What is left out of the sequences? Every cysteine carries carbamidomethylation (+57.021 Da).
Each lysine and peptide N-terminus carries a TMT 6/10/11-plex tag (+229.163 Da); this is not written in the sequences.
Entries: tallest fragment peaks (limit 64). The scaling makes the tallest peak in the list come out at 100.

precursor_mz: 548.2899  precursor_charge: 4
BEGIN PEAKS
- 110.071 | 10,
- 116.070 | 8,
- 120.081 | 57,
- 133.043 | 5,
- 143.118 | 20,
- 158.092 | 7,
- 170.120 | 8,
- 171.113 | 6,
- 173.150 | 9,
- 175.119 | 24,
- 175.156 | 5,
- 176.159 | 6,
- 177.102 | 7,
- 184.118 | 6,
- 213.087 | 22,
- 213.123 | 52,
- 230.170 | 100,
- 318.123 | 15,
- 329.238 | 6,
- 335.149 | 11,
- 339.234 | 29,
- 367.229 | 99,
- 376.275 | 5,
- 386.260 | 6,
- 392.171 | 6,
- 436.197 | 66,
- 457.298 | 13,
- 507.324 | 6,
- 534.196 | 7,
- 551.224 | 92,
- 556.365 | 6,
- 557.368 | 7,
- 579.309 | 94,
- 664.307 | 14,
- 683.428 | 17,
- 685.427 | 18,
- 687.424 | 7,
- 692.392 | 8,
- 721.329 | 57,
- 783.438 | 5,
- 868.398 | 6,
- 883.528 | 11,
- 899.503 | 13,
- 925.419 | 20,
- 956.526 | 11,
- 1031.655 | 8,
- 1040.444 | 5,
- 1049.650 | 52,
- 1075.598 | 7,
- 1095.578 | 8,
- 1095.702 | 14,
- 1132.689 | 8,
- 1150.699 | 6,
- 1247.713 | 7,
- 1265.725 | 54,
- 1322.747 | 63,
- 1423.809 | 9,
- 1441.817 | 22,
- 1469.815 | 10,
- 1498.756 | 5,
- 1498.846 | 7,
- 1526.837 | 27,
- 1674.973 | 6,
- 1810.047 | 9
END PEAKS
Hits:
1. HPDLKTDGFGIDTCR | 99%
Modified residues: only the fixed ones
Error: +0.0 ppm
Bond coverage: 13 of 14
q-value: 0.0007
Species: Homo sapiens
Observed mass: 2189.130 Da
Order not fixed by the main ion series: P2-D3
Fragment ions:
* 110.071 = H immonium
* 120.081 = F immonium
* 133.043 = C(cam) immonium
* 143.118 = int(GI-CO)
* 158.092 = y1-NH3
* 171.113 = int(GI)
* 175.119 = y1
* 184.118 = b1^2
* 213.087 = int(PD)
* 230.170 = intact tag
* 318.123 = y2-NH3
* 335.149 = y2
* 339.234 = a1
* 367.229 = b1
* 436.197 = y3
* 534.196 = y4-NH3
* 551.224 = y4
* 579.309 = b3
* 664.307 = y5
* 683.428 = int(PDLK)
* 687.424 = int(DLKT)
* 692.392 = b4
* 721.329 = y6
* 868.398 = y7
* 899.503 = int(PDLKTD)
* 925.419 = y8
* 1040.444 = y9
* 1049.650 = b5
* 1095.578 = precursor^2
* 1132.689 = b6-H2O
* 1150.699 = b6
* 1247.713 = b7-H2O
* 1265.725 = b7
* 1322.747 = b8
* 1441.817 = a9
* 1469.815 = b9
* 1498.756 = y11
* 1498.846 = a10
* 1526.837 = b10

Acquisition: The sample was sourced from Homo sapiens. Proteins were cut into peptides with trypsin. The instrument in this experiment was Q Exactive HF-X. Fragment peaks have been charge-reduced to 1+ wherever their charge could be determined.